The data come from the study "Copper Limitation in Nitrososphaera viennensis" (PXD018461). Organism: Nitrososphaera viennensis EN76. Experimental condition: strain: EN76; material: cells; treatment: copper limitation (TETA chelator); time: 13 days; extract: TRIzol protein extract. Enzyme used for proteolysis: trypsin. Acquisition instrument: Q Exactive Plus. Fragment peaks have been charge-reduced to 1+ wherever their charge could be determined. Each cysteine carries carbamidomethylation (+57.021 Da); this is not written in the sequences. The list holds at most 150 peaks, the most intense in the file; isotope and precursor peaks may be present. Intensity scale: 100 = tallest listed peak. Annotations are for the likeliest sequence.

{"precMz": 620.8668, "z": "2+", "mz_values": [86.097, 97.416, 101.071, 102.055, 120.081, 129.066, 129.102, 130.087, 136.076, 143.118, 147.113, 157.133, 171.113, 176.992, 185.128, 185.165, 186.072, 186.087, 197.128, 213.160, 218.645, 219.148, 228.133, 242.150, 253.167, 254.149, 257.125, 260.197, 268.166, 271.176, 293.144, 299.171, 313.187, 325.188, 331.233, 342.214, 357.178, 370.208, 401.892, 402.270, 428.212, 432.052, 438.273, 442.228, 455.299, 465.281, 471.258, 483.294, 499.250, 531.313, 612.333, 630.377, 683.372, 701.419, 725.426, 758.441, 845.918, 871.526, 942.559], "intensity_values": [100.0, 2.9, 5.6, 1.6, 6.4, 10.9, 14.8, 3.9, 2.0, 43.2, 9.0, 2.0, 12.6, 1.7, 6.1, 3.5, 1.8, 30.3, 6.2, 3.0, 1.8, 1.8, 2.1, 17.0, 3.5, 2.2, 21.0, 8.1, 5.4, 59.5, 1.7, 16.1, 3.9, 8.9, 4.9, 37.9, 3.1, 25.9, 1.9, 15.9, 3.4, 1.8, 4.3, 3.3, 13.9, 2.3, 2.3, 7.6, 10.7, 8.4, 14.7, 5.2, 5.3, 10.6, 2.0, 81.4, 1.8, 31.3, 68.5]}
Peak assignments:
y1+: 147.113
y2+: 260.197
y3+: 331.233
y4+: 402.270
y5+: 531.313
y6+: 630.377
y7+: 701.419
y8+: 758.441
y9+: 871.526
y10+: 942.559
b2+: 129.066
b3+: 186.087
b4+: 299.171
b5+: 370.208
b6+: 483.294
y1-H2O+: 129.102
y1-NH3+: 130.087
b6-H2O+: 465.281
a2+: 101.071
a4+: 271.176
a5+: 342.214
a6+: 455.299
int(GI-CO): 143.118
int(IA-CO): 157.133
int(GI): 171.113
int(IA): 185.128
int(GAV): 228.133
int(AGI): 242.150
int(AGIA): 313.187
int(GAVE): 357.178
immonium L/I: 86.097
immonium E: 102.055
Best candidate: GAGIALGAVEAAIK (very high, 99%)
Formula: C55H97N15O17
Error: +0.3 ppm
Cleavages seen: 12 of 13
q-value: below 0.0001
Protein's organism: Nitrososphaera viennensis
Precursor neutral mass: 1239.719 Da